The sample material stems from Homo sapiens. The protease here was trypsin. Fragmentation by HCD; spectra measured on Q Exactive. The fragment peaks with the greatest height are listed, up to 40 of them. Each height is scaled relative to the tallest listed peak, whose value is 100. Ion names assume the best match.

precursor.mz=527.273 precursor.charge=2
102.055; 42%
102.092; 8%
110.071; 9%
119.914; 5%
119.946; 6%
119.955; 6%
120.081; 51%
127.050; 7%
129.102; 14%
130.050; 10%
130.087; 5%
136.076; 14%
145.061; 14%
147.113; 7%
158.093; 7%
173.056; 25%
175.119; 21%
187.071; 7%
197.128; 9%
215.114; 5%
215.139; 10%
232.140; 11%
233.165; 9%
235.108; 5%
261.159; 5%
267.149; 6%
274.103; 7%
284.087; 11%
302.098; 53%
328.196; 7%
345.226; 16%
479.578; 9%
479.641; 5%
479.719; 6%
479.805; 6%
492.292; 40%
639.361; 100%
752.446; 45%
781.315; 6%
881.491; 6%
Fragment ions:
- 175.12: y1 +R
- 232.14: y2 +G
- 345.23: y3 +L
- 492.29: y4 +F
- 639.36: y5 +F
- 752.45: y6 +I
- 881.49: y7 +E
- 173.06: b2 +DG
- 302.10: b3 +E
- 158.09: y1-NH3
- 215.11: y2-NH3
- 328.20: y3-NH3
- 284.09: b3-H2O
- 145.06: a2
- 274.10: a3
- 187.07: internal GE
- 233.17: internal IF-CO
- 261.16: internal IF
- 102.06: Imm-E
- 120.08: Imm-F
Ranked matches:
#1 DGEIFFLGR [0.99]
Calculated monoisotopic mass: 1052.5291 Da; Protein's organism: Homo sapiens; Neutral mass: 1052.531 Da; Order taken from the database: D1-G2